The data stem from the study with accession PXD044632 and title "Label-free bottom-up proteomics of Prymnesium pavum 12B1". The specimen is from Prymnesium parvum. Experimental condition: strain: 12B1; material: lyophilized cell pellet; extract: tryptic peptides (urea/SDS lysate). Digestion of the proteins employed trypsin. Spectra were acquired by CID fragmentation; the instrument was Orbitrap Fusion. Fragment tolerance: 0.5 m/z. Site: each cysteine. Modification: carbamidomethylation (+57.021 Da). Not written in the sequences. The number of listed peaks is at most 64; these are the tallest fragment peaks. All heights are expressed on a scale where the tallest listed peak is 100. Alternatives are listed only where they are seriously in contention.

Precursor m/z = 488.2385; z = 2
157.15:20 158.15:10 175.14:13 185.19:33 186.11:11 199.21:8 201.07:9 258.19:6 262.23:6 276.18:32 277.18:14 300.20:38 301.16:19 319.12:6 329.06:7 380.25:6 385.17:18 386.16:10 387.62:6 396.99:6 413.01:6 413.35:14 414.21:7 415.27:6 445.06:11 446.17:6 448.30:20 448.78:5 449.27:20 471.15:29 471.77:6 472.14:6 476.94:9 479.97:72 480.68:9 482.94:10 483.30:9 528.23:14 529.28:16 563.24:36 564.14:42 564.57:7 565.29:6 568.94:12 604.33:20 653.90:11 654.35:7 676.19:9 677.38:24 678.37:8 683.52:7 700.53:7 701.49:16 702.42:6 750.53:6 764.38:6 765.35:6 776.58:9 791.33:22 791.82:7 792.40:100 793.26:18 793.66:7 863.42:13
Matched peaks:
| m/z | ion |
|---|---|
| 300.20 | b3 |
| 563.24 | y5 |
| 185.19 | b2 |
| 276.18 | y2 |
| 791.33 | y7 |
| 157.15 | a2 or y1-H2O |
| 448.30 | y4 |
| 413.35 | b4 |
| 528.23 | b5 |
| 175.14 | y1 |
| 258.19 | y2-H2O |
Interpretation: LADLDGDTR
Chance of being right: 99%
Next best: -
Modified residues: none | Chemical formula: C39H66N12O17 | Calculated mass: 974.4669 Da | Precursor mass error: -4.5 ppm | Protein match: Nuclear migration protein nudC (AB1Y20_006413, A0AB34J353) | Protein's organism: Prymnesium parvum | Precursor neutral mass: 974.462 Da | Stretches of unproven order: L1-A2, G6-D7